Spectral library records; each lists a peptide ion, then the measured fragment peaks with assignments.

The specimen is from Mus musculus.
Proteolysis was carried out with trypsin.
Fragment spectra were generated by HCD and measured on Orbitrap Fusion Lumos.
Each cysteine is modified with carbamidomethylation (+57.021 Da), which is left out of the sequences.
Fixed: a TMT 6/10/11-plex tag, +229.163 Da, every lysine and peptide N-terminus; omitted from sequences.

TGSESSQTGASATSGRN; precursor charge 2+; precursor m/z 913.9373
110.628/5.1
112.087/6.8 imm R-17
115.087/6.6
121.636/5.5
124.723/5.2
125.777/4.9
138.055/9.8
141.707/5.0
142.782/5.2
145.076/4.8
149.494/7.9
149.512/8.2
149.514/7.4
149.521/8.3
149.532/5.0
155.938/5.2
159.076/5.8
169.707/5.5
173.150/10.9
175.119/6.3
175.874/5.5
176.347/6.1
178.224/63.3
181.198/6.3
215.717/6.1
230.170/50.0 cleaved tag
272.136/10.9 y2-17
284.136/14.4
287.192/14.9
294.244/7.2
327.175/7.5
329.157/9.6 y3-17
331.219/24.2 b1
335.668/7.3
356.434/8.7
388.241/11.1 b2
416.188/12.1 y4-17
447.277/8.3 a3
475.272/9.8 b3
576.318/16.1 a4
604.315/34.2 b4
609.596/7.9
663.352/12.8 a5
691.348/13.4 b5
692.332/11.2 y7
778.378/14.4 b6
820.391/9.8 y9
847.912/28.5 b16(2+)
856.918/100.0
869.433/24.6
878.443/10.9
883.412/13.4
891.923/11.9
896.418/10.7
904.935/18.4 precursor-18(2+)
905.426/78.2 precursor-17(2+)
921.437/13.9 y10
966.789/8.0
1007.489/12.5 b8
1064.510/20.7 b9
1109.523/10.0
1135.547/18.6 b10
1136.527/19.0 y12
1222.574/11.9 b11
1223.561/17.8 y13
1293.608/10.0 b12
1381.823/8.3
1382.613/9.1
1479.635/16.3 y16-17
1496.662/23.4 y16
1540.689/9.0
1555.697/15.7
1557.711/9.6
1651.710/9.1
1653.729/9.6
1654.732/17.9
1669.746/25.0
1671.763/24.3
Match confidence: 99%